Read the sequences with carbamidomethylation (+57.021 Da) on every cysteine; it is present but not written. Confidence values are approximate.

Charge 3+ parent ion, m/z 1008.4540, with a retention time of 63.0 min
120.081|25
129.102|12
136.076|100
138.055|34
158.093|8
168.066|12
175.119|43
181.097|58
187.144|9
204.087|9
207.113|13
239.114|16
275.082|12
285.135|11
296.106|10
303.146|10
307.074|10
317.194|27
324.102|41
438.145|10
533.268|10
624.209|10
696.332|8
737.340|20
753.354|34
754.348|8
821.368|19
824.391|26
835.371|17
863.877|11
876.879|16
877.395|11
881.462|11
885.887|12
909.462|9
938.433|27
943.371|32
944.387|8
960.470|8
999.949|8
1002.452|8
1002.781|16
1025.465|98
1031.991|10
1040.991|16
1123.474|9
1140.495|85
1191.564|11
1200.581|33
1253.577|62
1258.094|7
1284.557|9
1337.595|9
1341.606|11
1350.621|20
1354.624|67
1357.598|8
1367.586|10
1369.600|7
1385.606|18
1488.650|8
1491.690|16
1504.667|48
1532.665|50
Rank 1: YCNADYRPPFTFHTIDSNAGYSEAAR (confident, 99%)
Modifications: only the fixed ones
Molecular formula: C133H187N37O43S
Mass error: +3.2 ppm
Cleavages seen: 19 of 25
Species: Treponema denticola
Observed mass: 3022.340 Da
Residues the ladder does not order: Y1-C2, Y6-R7, P8-F10, S22-E23
Explained peaks:
mz,ion
136.076,Imm-Y
1025.465,y10
1140.495,y11
1354.624,y13
1253.577,y12
1532.665,b12
1504.667,a12
175.119,y1
324.102,b2
753.354,y7
1200.581,y21²⁺
943.371,b7
938.433,y9
317.194,y3
824.391,y8
120.081,Imm-F
1350.621,y24²⁺
737.340,y14-H2O²⁺
1385.606,b11
835.371,b13²⁺
239.114,int. HT
1002.781,parent-NH3³⁺
876.879,b14-H2O²⁺
1491.690,y14
1040.991,y19²⁺
275.082,int. CN
885.887,b14²⁺
1191.564,y21-H2O²⁺
285.135,int. FH
533.268,y5
624.209,b5
438.145,b3
296.106,a2
1031.991,y19-H2O²⁺
1367.586,b11-H2O
1337.595,y13-NH3
1123.474,y11-NH3
1284.557,b10
1357.598,a11
158.093,y1-NH3
696.332,y6
1002.452,parent-H2O³⁺
999.949,b16²⁺
1258.094,y22²⁺

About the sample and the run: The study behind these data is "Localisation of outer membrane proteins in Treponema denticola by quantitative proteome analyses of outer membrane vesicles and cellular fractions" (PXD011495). Taxon: Treponema denticola ATCC 35405. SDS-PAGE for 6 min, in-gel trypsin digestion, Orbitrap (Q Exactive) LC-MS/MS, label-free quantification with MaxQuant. Experimental condition: strain: ATCC 35405. Proteins were proteolysed with trypsin. Tandem mass spectra were obtained on Q Exactive by means of HCD fragmentation.